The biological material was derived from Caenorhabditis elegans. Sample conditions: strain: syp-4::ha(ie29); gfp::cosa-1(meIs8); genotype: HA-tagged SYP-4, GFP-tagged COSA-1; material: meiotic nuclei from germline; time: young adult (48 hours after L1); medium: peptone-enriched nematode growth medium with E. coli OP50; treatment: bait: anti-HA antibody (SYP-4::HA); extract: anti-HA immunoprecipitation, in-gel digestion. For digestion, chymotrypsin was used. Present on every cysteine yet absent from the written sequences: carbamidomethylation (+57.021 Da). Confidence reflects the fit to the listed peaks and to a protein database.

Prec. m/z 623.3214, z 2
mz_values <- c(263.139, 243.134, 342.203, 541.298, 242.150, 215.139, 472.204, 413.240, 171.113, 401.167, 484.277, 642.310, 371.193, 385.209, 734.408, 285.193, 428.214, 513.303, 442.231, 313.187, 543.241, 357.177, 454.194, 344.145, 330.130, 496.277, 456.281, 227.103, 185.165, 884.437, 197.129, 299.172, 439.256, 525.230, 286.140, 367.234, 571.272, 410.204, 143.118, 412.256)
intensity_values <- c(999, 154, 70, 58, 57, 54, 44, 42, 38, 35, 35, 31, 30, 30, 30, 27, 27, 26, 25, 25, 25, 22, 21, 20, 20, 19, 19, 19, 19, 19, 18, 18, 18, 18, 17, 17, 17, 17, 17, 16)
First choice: LEVAAGIDDVPF, almost certain, 99%
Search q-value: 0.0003
Taxon: Caenorhabditis elegans
Measured neutral mass: 1244.628 Da
Assigned peaks: 263.139 is y2+; 243.134 is b2+; 342.203 is b3+; 413.240 is b4+; 484.277 is b5+; 541.298 is b6+; 884.437 is b9+; 215.139 is a2+; 456.281 is a5+; 513.303 is a6+; 143.118 is int VA-CO; 171.113 is int VA; 197.129 is int VP; 242.150 is int VAA; 286.140 is int GID; 299.172 is int VAAG; 313.187 is int AAGI; 330.130 is int DDV; 344.145 is int IDD; 357.177 is int AGID; 371.193 is int EVAA; 401.167 is int GIDD